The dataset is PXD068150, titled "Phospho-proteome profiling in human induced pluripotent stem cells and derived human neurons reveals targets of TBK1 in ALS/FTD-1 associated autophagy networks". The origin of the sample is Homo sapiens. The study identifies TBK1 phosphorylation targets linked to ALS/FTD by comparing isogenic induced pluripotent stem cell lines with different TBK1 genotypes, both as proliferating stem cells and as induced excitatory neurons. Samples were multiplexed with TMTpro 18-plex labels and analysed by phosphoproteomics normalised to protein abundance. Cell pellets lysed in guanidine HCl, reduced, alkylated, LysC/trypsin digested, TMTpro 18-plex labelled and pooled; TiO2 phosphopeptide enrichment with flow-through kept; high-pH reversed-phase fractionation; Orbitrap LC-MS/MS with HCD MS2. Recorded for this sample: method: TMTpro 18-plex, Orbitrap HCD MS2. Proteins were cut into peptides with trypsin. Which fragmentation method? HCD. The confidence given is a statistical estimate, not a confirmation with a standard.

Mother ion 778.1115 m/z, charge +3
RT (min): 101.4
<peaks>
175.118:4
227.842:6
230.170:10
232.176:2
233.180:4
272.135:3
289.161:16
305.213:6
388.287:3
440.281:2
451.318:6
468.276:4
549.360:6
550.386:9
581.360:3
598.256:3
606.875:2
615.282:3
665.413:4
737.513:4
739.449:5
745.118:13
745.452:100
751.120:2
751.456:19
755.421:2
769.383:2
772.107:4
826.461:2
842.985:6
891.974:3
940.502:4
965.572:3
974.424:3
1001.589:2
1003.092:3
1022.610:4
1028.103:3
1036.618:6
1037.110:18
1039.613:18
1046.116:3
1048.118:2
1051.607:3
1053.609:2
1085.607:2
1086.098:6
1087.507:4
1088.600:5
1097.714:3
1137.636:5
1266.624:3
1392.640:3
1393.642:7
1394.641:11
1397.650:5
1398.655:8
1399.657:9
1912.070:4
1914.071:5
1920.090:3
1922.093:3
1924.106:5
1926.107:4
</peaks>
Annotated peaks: cleaved tag = 305.213, y1 = 451.318, y4++ = 549.360, y2 = 550.386, y5++ = 606.875, y3 = 665.413, b1 = 737.513, p-H3PO4+++ = 745.452, p-H2O+++ = 772.107, b7-H3PO4++ = 842.985, b7++ = 891.974, b4-H3PO4 = 1022.610, y4 = 1097.714, b5-H3PO4 = 1137.636
Best match: [+304.2071]-K[+304.2071]S[+79.9663]ESDK[+304.2071]DVK[+304.2071] - 55%; or [+304.2071]-K[+304.2071]SES[+79.9663]DK[+304.2071]DVK[+304.2071] - 40%
Species: Homo sapiens | Observed mass: 2331.313 Da
Probable second peptide in the scan: [+304.2071]-YLSSANPNDNR (2+), giving y1 = 175.118, y2 = 289.161, b2 = 581.360, y5 = 615.282, b4 = 755.421, b5 = 826.461, b6 = 940.502, y9 = 974.424, y10 = 1087.507, b9 = 1266.624